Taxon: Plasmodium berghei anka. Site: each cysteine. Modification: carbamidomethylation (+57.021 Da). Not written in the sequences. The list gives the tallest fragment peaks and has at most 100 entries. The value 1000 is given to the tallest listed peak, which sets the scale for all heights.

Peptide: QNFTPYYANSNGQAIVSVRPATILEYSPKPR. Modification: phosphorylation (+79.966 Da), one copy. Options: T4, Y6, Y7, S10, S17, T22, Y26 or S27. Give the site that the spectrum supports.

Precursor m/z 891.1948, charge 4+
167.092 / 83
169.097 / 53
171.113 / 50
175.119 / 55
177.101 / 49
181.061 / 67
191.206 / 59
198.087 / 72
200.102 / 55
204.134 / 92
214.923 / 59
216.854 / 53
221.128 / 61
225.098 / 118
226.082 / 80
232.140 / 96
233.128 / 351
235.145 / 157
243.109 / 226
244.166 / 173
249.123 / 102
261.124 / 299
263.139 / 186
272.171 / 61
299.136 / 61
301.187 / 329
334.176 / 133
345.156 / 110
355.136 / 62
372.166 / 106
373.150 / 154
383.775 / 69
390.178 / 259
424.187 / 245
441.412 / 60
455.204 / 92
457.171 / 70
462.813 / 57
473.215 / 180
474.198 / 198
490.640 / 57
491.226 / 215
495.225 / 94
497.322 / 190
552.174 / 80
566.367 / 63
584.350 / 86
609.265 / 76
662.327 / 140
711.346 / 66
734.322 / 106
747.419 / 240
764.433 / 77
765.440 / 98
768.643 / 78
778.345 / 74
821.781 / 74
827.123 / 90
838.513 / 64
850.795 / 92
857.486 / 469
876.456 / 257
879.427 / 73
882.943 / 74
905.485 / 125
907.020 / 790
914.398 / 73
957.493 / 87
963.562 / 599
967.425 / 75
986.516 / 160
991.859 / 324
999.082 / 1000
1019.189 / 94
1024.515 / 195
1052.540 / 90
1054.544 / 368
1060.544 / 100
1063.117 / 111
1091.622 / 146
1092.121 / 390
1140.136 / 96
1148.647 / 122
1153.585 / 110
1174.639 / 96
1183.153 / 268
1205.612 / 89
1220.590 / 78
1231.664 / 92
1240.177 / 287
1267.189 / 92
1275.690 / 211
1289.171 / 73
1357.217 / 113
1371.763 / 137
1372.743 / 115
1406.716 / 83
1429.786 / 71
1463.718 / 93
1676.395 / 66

Modification at S10 explains b7 at 914.398 and y23++ at 1289.171; modification at Y7 does not. S10 accounts for b7 at 914.398 and y23++ at 1289.171, which Y6 cannot do. When tested against b4 at 491.226, y27+++ at 1024.515 and y23++ at 1289.171, the placement at S10 holds and the placement at T4 does not. The modification is located at S10, i.e. QNFTPYYANS[+79.9663]NGQAIVSVRPATILEYSPKPR.

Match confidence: 99%
Marked peaks:
internal PA	169.10
y1	175.12
internal QA	200.10
internal FT-CO	221.13
b2-H2O	225.10
b2-NH3	226.08
internal PY-CO	233.13
b2	243.11
internal FT	249.12
internal PY	261.12
y2	272.17
b3-H2O	372.17
b3-NH3	373.15
b3	390.18
internal PYY	424.19
b4-H2O	473.22
b4-NH3	474.20
b4	491.23
internal PYYA	495.23
y4	497.32
y5	584.35
internal PYYAN	609.27
b6-NH3	734.32
y6	747.42
y13++	764.43
y15++	857.49
y7	876.46
y16++	907.02
b7	914.40
y17++	963.56
b8-H2O	967.43
y18++	999.08
y27+++	1024.52
y19++	1063.12
y20++	1091.62
y21-NH3++	1140.14
y21++	1148.65
y22-H3PO4++	1183.15
y23-H3PO4++	1240.18
y24-H3PO4++	1275.69
y23++	1289.17
y25-H3PO4++	1357.22
y12	1371.76